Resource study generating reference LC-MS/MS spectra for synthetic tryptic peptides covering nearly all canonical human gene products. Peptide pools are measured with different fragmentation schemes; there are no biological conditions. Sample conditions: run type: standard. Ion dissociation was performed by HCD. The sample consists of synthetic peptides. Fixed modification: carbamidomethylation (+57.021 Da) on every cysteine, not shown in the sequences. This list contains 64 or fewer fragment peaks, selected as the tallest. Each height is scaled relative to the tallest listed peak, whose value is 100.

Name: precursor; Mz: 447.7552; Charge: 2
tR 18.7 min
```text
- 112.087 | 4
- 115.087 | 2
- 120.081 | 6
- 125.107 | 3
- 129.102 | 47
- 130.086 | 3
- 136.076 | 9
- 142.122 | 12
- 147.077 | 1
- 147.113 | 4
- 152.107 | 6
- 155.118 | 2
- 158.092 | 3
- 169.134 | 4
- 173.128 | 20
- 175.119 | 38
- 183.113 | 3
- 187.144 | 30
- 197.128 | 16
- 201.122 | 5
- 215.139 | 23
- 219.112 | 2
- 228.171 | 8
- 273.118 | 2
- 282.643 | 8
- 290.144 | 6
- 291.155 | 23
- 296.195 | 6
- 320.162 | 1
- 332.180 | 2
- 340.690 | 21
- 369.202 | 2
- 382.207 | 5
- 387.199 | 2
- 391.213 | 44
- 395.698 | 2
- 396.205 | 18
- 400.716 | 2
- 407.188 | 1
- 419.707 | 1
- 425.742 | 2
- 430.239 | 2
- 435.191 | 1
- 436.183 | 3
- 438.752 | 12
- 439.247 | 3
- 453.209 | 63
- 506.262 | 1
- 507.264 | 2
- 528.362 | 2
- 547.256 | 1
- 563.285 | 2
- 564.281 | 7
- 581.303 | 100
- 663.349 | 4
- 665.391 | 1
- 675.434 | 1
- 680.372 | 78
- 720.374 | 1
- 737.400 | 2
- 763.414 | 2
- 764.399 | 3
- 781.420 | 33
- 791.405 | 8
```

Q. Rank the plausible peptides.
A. LTVKYDR 99%

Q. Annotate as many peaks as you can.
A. 112.087: imm. R-NH3, 136.076: imm. Y, 158.092: y_1-NH3, 173.128: int TV-CO, 175.119: y_1, 183.113: int TV-H2O, 187.144: a_2, 197.128: b_2-H2O, 201.122: int TV, 215.139: b_2, 228.171: int VK, 273.118: y_2-NH3, 282.643: y_4-NH3²⁺, 290.144: y_2, 291.155: y_4²⁺, 296.195: b_3-H2O, 340.690: y_5²⁺, 382.207: y_6-H2O²⁺, 391.213: y_6²⁺, 436.183: y_3-NH3, 438.752: prec-H2O²⁺, 453.209: y_3, 506.262: int VKYD, 564.281: y_4-NH3, 581.303: y_4, 663.349: y_5-NH3, 680.372: y_5, 763.414: y_6-H2O, 764.399: y_6-NH3, 781.420: y_6

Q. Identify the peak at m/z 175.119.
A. m/z 175.119 is identified as y_1, representing the last residue (R), charge 1+.

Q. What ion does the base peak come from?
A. That's y_4 at m/z 581.303, in other words the last 4 residues (KYDR), charge 1+.

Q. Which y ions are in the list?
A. y1, y2, y3, y4, y5 and y6.

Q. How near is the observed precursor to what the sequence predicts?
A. The calculated m/z equals 447.7558; accordingly, the error equals -1.4 ppm.